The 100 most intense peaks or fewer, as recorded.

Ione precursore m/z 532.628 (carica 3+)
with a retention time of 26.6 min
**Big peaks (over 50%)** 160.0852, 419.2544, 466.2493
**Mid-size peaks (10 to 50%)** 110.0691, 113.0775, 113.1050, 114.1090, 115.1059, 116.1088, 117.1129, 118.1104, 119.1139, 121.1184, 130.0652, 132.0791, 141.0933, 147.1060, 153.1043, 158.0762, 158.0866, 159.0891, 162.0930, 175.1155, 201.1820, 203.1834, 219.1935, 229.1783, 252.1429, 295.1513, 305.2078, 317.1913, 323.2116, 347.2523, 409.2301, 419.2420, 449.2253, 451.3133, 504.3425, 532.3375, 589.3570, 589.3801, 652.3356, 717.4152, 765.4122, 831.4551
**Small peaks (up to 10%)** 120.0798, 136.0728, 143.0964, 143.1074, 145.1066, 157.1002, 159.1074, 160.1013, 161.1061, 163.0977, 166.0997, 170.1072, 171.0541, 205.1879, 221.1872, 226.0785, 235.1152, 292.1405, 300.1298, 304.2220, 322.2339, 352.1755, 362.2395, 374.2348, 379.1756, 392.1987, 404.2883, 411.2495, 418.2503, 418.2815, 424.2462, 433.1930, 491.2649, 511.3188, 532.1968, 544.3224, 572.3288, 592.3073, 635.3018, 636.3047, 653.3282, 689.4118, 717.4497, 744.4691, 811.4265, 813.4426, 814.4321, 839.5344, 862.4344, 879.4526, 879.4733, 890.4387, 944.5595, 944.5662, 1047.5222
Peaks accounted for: 175.1155 is y1 | 409.2301 is y3 | 466.2493 is y4 | 652.3356 is y5 | 765.4122 is y6 | 879.4526 is y7 | 419.2544 is b1 | 589.3570 is b3 | 717.4152 is b4 | 831.4551 is b5 | 944.5595 is b6 | 295.1513 is y2-17 | 392.1987 is y3-17 | 449.2253 is y4-17 | 635.3018 is y5-17 | 862.4344 is y7-17 | 1047.5222 is y9-17 | 572.3288 is b3-17 | 813.4426 is b5-18 | 814.4321 is b5-17 | 504.3425 is a2 | 292.1405 is internal GPH | 300.1298 is internal GQN | 110.0691 is imm(H) | 159.0891 is imm(W) | 113.1050 is reporter | 114.1090 is reporter | 115.1059 is reporter | 116.1088 is reporter | 117.1129 is reporter | 118.1104 is reporter | 119.1139 is reporter | 121.1184 is reporter | 636.3047 is y5-17+i
First choice: (itraq8)-NLGQNLWGPHR (firm)
Modifications: an iTRAQ 8-plex tag on the N-terminus; Chemical formula: C64[13C]7H110N23[15N]O18; Calculated mass: 1594.8635 Da; Intensity explained: 47%; Source protein: Protein RCC2 (Rcc2, Q8BK67); Species: Mus musculus; Precursor neutral mass: 1594.862 Da; Residues whose order the peaks leave open: L2-G3, P9-H10

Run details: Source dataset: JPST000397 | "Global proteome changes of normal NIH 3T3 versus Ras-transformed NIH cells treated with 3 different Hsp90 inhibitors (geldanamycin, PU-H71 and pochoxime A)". Species of origin: Mus musculus. Proteolysis: trypsin. MS instrument: TripleTOF 5600.